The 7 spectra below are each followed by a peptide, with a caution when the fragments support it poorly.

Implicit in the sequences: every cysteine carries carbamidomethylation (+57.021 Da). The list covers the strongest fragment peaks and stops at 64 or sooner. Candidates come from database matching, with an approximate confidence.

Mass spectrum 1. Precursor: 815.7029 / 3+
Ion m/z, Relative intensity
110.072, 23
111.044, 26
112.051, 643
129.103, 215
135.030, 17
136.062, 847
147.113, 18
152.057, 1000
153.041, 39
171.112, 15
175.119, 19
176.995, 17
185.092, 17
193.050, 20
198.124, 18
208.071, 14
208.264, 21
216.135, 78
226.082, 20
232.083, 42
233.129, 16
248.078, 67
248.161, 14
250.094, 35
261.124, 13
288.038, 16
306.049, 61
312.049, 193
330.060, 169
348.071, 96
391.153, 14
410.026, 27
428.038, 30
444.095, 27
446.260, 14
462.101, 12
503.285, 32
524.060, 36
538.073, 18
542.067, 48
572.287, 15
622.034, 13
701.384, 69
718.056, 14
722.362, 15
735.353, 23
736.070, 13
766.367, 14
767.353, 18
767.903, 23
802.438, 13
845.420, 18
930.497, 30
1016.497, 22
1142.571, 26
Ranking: {"SKTTAS[Phospho]PRGS[Phospho]PAPDGATPTGPTTK at M+2": 0.35, "SKT[Phospho]TASPRGS[Phospho]PAPDGATPTGPTTK at M+2": 0.15, "SKTT[Phospho]ASPRGS[Phospho]PAPDGATPTGPTTK at M+2": 0.15, "S[Phospho]KTTASPRGS[Phospho]PAPDGATPTGPTTK at M+2": 0.10}
Too few site-determining ions to place the modification firmly.
Fragment annotation under the best match: 129.10 = y_1-H2O, 147.11 = y_1, 198.12 = b_2-H2O, 216.14 = b_2, 248.16 = y_2, 446.26 = y_4, 503.29 = y_5, 701.38 = y_7, 802.44 = y_8, 930.50 = y_10, 1142.57 = y_12

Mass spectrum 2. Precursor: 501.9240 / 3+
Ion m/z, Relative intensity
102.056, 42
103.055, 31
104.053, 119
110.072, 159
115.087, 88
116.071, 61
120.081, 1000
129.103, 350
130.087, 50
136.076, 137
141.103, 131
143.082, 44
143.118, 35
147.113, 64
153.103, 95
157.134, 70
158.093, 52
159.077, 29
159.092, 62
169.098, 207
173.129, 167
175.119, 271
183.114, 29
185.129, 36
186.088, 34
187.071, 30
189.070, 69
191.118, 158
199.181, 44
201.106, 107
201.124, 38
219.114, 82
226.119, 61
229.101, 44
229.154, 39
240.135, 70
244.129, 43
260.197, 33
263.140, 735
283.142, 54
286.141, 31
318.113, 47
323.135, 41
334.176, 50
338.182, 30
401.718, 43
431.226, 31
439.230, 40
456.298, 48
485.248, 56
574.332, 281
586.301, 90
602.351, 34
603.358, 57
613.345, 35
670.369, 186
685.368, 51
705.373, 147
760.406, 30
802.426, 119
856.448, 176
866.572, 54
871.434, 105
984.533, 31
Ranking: {"FAANDKWGKFYR at M+1": 0.98}
Fragment annotation: 120.08 = Imm-F, 136.08 = Imm-Y, 158.09 = y_1-NH3, 159.09 = Imm-W, 175.12 = y_1, 191.12 = a_2, 201.11 = b_2-H2O, 219.11 = b_2, 338.18 = y_2, 485.25 = y_3, 613.35 = y_4, 670.37 = y_5, 856.45 = y_6, 984.53 = y_7

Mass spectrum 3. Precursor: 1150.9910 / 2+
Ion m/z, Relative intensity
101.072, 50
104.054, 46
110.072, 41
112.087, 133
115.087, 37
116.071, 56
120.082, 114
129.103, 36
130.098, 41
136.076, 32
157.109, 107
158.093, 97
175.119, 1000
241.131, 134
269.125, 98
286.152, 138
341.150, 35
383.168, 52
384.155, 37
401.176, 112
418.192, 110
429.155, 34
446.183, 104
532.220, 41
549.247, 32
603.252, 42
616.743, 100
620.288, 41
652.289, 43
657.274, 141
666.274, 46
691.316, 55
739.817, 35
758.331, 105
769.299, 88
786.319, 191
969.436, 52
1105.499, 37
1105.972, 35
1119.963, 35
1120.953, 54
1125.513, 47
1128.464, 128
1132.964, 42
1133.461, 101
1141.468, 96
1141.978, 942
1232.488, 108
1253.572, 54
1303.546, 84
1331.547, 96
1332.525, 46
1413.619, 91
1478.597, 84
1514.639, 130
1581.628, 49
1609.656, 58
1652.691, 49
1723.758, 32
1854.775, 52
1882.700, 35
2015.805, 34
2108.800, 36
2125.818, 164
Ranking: {"RECPNETCGAGVFMAAMQDR at M+1": 0.99}
Fragment annotation: 101.07 = Imm-Q, 104.05 = Imm-M, 112.09 = Imm-R-NH3, 120.08 = Imm-F, 157.11 = y_1-H2O, 158.09 = y_1-NH3, 175.12 = y_1, 269.13 = b_2-NH3, 286.15 = b_2, 401.18 = y_3-NH3, 418.19 = a_3, 429.16 = b_3-NH3, 446.18 = b_3, 532.22 = y_4-NH3, 549.25 = y_4, 603.25 = y_5-NH3, 616.74 = b_11(2+), 620.29 = y_5, 657.27 = b_5, 666.27 = b_12(2+), 691.32 = y_6, 739.82 = b_13(2+), 769.30 = b_6-NH3, 786.32 = b_6, 969.44 = y_8, 1125.51 = y_10, 1141.47 = precursor-H2O(2+), 1141.98 = precursor-NH3(2+), 1232.49 = b_11, 1253.57 = y_12, 1303.55 = a_12, 1331.55 = b_12, 1413.62 = y_13, 1478.60 = b_13, 1514.64 = y_14, 1609.66 = b_14, 1854.78 = y_17, 2108.80 = b_19-NH3, 2125.82 = b_19

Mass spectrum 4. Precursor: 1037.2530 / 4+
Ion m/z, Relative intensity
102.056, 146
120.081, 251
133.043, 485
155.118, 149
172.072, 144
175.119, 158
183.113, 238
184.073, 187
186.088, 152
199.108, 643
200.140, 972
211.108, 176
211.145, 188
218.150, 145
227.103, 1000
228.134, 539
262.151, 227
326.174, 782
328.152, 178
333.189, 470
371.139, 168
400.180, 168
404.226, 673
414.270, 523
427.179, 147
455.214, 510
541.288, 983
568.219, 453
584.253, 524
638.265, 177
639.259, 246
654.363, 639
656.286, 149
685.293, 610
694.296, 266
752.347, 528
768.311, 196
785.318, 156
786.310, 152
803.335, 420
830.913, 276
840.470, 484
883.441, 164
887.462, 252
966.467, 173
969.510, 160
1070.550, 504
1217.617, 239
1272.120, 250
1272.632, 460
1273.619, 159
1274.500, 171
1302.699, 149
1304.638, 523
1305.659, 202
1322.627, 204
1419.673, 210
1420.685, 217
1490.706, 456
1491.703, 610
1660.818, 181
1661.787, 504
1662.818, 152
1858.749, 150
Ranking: {"QVCGGTAEGQDGNLLTPEVEESVLGLADSFTESVLHAASR at M+2": 0.90}
Fragment annotation: 102.06 = Imm-E, 120.08 = Imm-F, 133.04 = Imm-C(cam), 172.07 = internal GN, 175.12 = y_1, 186.09 = internal GQ, 199.11 = internal TP, 200.14 = a_2, 211.11 = b_2-NH3, 227.10 = internal PE, 228.13 = b_2, 262.15 = y_2, 328.15 = internal TPE, 333.19 = y_3, 371.14 = b_3-NH3, 400.18 = internal DGNL, 404.23 = y_4, 427.18 = b_4-H2O, 455.21 = internal PEVE, 541.29 = y_5, 584.25 = internal PEVEE, 654.36 = y_6, 656.29 = b_7-H2O, 785.32 = b_8-H2O, 786.31 = b_8-NH3, 803.34 = b_8, 830.91 = y_16(2+), 840.47 = y_8, 887.46 = y_17(2+), 969.51 = y_9, 1070.55 = y_10, 1217.62 = y_11, 1272.12 = y_24(2+), 1272.63 = y_24(2+)+i, 1274.50 = b_13, 1304.64 = y_12, 1419.67 = y_13, 1420.69 = y_13+i, 1490.71 = y_14, 1491.70 = y_14+i, 1660.82 = y_16, 1662.82 = y_32-NH3(2+)

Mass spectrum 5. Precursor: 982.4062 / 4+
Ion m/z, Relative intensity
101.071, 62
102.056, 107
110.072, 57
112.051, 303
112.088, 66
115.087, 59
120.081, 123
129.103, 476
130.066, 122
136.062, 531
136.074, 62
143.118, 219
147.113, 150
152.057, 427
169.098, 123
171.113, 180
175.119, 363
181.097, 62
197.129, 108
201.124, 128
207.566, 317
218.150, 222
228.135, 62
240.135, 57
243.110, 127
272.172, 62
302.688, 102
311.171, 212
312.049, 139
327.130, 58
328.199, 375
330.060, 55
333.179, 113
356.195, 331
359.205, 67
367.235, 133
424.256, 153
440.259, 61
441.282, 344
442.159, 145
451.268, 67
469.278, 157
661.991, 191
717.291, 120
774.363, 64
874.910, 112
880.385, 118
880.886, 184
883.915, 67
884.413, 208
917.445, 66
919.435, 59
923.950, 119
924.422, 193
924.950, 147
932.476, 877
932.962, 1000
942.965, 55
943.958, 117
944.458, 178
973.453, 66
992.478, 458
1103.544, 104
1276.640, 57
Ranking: {"LGGAGLPGGDDEEDS[Phospho]DDDM[Oxidation]PPLEGEGEADKAEEAKDAK at M+1": 0.90}
Fragment annotation: 102.06 = Imm-E, 129.10 = y_1-H2O, 143.12 = a_2, 147.11 = y_1, 171.11 = b_2, 201.12 = y_2-NH3, 218.15 = y_2, 228.14 = b_3, 243.11 = internal GGAG, 327.13 = internal PGGD, 328.20 = a_5, 333.18 = y_3, 356.20 = b_5, 441.28 = a_6, 442.16 = internal PGGDD, 451.27 = b_6-H2O, 469.28 = b_6, 661.99 = y_19(3+), 774.36 = y_15(2+), 943.96 = y_18(2+), 944.46 = y_18(2+)+i, 992.48 = y_19(2+)

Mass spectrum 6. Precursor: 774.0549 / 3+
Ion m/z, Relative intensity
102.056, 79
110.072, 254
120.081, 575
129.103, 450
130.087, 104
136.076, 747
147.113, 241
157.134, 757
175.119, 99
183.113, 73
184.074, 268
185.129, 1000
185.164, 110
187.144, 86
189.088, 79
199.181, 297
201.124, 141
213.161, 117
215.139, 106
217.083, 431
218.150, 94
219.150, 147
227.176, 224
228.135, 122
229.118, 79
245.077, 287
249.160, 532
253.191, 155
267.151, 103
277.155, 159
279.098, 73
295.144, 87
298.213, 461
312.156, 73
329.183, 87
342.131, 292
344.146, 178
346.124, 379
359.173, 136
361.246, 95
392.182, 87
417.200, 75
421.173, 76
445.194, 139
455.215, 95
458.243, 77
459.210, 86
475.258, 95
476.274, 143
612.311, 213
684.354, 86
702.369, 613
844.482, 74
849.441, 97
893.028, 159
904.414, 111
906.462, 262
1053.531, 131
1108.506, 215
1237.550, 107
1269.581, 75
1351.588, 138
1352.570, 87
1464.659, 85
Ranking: {"ALLLTDEVLNEGFEYHEQAK at M+1": 0.98}
Fragment annotation: 102.06 = Imm-E, 110.07 = Imm-H, 120.08 = Imm-F, 129.10 = y_1-H2O, 130.09 = y_1-NH3, 136.08 = Imm-Y, 147.11 = y_1, 157.13 = a_2, 185.13 = b_2, 185.16 = internal VL-CO, 187.14 = internal LT-CO, 189.09 = internal TD-CO, 199.18 = internal LL-CO, 201.12 = y_2-NH3, 213.16 = internal VL, 215.14 = internal LT, 217.08 = internal TD, 218.15 = y_2, 227.18 = internal LL, 228.14 = internal LN, 229.12 = internal EV, 245.08 = internal DE, 298.21 = b_3, 329.18 = y_3-NH3, 344.15 = internal DEV, 346.12 = internal TDE, 445.19 = internal TDEV, 459.21 = internal LTDE, 612.31 = y_5, 904.41 = y_7, 1108.51 = y_9, 1237.55 = y_10, 1351.59 = y_11

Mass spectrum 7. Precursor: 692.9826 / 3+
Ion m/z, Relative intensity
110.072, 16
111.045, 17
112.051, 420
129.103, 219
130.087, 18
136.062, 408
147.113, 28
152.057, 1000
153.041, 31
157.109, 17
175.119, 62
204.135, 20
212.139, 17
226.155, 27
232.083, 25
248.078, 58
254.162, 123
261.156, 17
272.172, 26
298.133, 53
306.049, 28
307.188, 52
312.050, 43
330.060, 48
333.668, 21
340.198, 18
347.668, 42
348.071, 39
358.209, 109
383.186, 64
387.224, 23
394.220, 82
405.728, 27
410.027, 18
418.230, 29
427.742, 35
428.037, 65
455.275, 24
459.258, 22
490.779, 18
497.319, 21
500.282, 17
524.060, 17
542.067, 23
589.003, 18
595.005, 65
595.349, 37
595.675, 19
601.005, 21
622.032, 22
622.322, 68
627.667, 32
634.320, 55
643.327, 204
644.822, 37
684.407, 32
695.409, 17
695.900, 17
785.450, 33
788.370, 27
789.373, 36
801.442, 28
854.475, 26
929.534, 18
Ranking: {"RPAS[Phospho]PAAS[Phospho]VKS[Phospho]TPKTPGGK": 0.55, "RPAS[Phospho]PAAS[Phospho]VKST[Phospho]PKTPGGK": 0.15}
Too few site-determining ions to place the modification firmly.
Fragment annotation under the best match: 129.10 = y_1-H2O, 130.09 = y_1-NH3, 147.11 = y_1, 204.14 = y_2, 254.16 = b_2, 261.16 = y_3, 307.19 = b_3-H2O, 340.20 = y_4-H2O, 358.21 = y_4, 394.22 = b_4-H3PO4, 427.74 = y_9-H3PO4(2+), 459.26 = y_5, 684.41 = y_7, 785.45 = y_8, 854.48 = y_9-H3PO4

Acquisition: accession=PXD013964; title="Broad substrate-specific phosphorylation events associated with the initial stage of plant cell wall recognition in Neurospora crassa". Sample from Neurospora crassa. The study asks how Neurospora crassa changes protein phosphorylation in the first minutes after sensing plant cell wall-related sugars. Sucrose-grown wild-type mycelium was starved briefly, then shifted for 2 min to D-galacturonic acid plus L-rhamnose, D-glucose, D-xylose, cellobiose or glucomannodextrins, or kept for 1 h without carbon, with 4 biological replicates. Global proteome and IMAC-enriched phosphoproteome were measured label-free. The protease used was trypsin. The mass spectrometer was Q Exactive.